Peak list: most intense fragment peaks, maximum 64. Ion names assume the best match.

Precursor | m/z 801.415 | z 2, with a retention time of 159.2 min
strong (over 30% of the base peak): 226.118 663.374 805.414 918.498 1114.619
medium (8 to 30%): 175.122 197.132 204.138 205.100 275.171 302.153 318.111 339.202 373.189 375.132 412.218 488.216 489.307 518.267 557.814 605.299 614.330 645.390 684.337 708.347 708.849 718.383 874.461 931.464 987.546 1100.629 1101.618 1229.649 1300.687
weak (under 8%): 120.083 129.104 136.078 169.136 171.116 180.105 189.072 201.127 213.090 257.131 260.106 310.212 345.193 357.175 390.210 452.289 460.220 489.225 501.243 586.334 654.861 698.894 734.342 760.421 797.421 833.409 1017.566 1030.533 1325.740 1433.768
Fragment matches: 390.210: y3 +SQR, 518.267: y5 +GA, 605.299: y6 +S, 718.383: y7 +L, 805.414: y8 +S, 918.498: y9 +L, 1017.566: y10 +V, 1114.619: y11 +P, 557.814: y11++, 1229.649: y12 +D, 1300.687: y13 +A, 302.153: b3 +LGM, 373.189: b4 +A, 488.216: b5 +D, 684.337: b7 +PV, 797.421: b8 +L, 501.243: y5-NH3, 345.193: a4, 460.220: a5, 260.106: internal GMA, 310.212: internal PVL, 318.111: internal MAD, 375.132: internal GMAD
Ranking:
1. LGMADPVLSLSGASQR (0.99)
Share of listed intensity explained: 49%; Backbone bonds with an ion: 10 of 15; Precursor neutral mass: 1600.815 Da; Order taken from the database: L1-M3, G12-A13, S14-R16

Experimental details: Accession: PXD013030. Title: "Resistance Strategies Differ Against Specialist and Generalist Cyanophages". The sample: organism: Synechococcus; treatment: uninfected. Enzyme used for proteolysis: trypsin. Instrument = Q Exactive; fragmentation = HCD.